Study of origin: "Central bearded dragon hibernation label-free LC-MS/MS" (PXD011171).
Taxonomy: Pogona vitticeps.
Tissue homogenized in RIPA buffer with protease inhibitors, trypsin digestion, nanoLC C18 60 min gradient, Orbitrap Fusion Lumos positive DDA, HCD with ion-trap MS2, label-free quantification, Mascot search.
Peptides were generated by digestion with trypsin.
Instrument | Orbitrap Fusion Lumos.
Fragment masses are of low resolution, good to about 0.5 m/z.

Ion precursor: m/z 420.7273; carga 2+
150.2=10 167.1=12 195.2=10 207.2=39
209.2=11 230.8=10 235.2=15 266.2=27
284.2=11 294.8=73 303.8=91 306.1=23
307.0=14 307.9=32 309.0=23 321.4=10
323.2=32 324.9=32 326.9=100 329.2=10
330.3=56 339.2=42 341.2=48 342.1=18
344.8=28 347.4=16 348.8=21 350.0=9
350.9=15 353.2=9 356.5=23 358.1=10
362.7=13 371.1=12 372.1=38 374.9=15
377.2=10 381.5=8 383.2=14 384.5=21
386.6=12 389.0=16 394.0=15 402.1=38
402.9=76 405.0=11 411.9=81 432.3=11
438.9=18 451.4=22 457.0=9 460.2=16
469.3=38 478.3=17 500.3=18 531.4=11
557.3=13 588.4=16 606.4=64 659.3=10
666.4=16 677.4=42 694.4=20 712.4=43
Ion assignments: {"284.2": "y2 +HK", "341.2": "y3 +G", "469.3": "y4 +K", "606.4": "y5 +H", "303.8": "y5++", "677.4": "y6 +A", "339.2": "y6++", "372.1": "b3 +YAH", "500.3": "b4 +K", "557.3": "b5 +G", "694.4": "b6 +H", "266.2": "y2-H2O", "323.2": "y3-H2O", "207.2": "a2", "235.2": "b2 or y4++", "411.9": "precursor-H2O++"}
Interpretation: YAHKGHK
Est. probability: 0.99
PTMs: none | Formula: C38H57N13O9 | Error: -0.2 ppm | Cleavages seen: 6 of 6 | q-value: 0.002 | Species: Pogona vitticeps | Neutral mass: 839.440 Da | Order not shown by the fragments: none